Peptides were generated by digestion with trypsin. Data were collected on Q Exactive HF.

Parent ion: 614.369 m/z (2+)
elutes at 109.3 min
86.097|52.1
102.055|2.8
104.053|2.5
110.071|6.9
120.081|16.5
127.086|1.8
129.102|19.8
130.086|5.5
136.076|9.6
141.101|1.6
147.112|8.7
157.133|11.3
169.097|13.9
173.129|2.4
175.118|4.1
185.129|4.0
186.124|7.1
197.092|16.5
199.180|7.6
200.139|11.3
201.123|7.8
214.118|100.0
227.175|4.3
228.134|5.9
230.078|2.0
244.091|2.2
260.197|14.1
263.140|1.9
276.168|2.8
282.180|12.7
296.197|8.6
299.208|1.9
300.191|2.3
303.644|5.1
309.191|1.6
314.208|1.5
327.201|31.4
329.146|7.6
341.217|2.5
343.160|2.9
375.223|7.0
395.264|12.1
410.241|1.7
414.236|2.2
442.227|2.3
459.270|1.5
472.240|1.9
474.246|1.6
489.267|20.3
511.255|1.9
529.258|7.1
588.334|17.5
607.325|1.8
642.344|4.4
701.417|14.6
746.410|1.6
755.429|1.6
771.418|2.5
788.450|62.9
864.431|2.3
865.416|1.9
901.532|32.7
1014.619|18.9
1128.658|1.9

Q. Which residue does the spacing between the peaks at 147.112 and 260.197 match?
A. The residue mass of leucine or isoleucine (L/I) is 113.084, which matches the gap of 113.085.

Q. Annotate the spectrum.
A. y1 147.112, y2 260.197, y3 375.223, y4 489.267, y5 588.334, y6 701.417, y7 788.450, y8 901.532, y9 1014.619, y10 1128.658, b2 214.118, b3 327.201, y1-H2O 129.102, y1-NH3 130.086, y4-NH3 472.240, y7-NH3 771.418, b2-NH3 197.092, b3-H2O 309.191, a2 186.124, a3 299.208, LS-CO internal 173.129, LL-CO internal 199.180, NL-CO internal 200.139, LS internal 201.123, LL internal 227.175, NL internal 228.134, ND internal 230.078, SLV-H2O internal 282.180, LLS-H2O internal 296.197, SLV internal 300.191, LLS internal 314.208, VND internal 329.146, NLL internal 341.217, NDL internal 343.160, SLVN internal 414.236, LVND internal 442.227, imm L/I 86.097

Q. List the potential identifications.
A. VNLLSLVNDLK, 99%

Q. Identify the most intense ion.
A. m/z 214.118: b2, the first 2 residues (VN), charge 1+.

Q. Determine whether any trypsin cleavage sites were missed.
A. No missed cleavages.

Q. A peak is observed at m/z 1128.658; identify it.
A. Assignment for m/z 1128.658: y10, i.e. the last 10 residues (NLLSLVNDLK), charge 1+.